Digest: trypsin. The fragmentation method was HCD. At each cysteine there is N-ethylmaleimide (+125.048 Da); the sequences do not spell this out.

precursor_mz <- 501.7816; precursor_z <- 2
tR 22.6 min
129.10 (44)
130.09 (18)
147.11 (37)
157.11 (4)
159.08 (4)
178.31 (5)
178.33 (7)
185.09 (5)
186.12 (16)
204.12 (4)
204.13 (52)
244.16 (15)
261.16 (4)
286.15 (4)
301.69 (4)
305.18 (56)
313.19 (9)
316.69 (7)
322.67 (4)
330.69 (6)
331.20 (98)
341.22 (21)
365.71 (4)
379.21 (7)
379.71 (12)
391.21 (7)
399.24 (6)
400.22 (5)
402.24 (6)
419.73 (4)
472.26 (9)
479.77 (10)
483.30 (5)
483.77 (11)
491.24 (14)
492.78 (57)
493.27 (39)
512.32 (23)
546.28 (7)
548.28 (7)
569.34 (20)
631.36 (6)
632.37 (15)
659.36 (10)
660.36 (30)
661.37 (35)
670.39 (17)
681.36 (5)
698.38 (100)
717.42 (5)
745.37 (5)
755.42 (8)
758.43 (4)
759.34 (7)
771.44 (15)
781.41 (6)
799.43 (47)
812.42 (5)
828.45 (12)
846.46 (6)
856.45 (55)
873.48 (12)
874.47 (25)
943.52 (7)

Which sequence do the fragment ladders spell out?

Converting the precursor at m/z 501.7816 (2+) to neutral mass gives 1001.549 Da.

Series: y; read from: C-terminus; start: water plus a proton (19.018):
y1 147.11: +128.09 = K
y2 204.13: +57.02 = G
y3 305.18: +101.05 = T
y? 491.24: +186.06 = a gap, perhaps W, or A + D, or E + G
y? 717.42: +226.18 = a mass that would fit L/I + L/I
y? 846.46: +129.04 = E
Step from the final y ion to the whole peptide (MH+): 156.10 = R

b fragments, read from the N-terminus, starting with one proton (1.007):
b2 286.15: +285.14 = a gap, perhaps E + R, or V + W
b3 399.24: +113.09 = L/I
b4 512.32: +113.08 = L/I
b5 569.34: +57.02 = G
b6 698.38: +129.04 = E
b7 799.43: +101.05 = T
b8 856.45: +57.02 = G
Between the last b ion and the whole peptide (MH+ - H2O): 128.10 = K

RELLGETGK matches; calculated mass 1001.551 Da. The mass differences alone cannot distinguish L from I.

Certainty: 99%
Fragment assignments: 147.11 y1, 204.13 y2, 305.18 y3, 491.24 y5, 717.42 y7, 846.46 y8, 286.15 b2, 399.24 b3, 512.32 b4, 569.34 b5, 698.38 b6, 799.43 b7, 400.22 b7++, 856.45 b8, 129.10 y1-H2O, 130.09 y1-NH3, 186.12 y2-H2O, 828.45 y8-H2O, 681.36 b6-NH3, 781.41 b7-H2O, 391.21 b7-H2O++, 419.73 b8-H2O++, 670.39 a6, 771.44 a7, 492.78 p-H2O++, 493.27 p-NH3++, 159.08 TG internal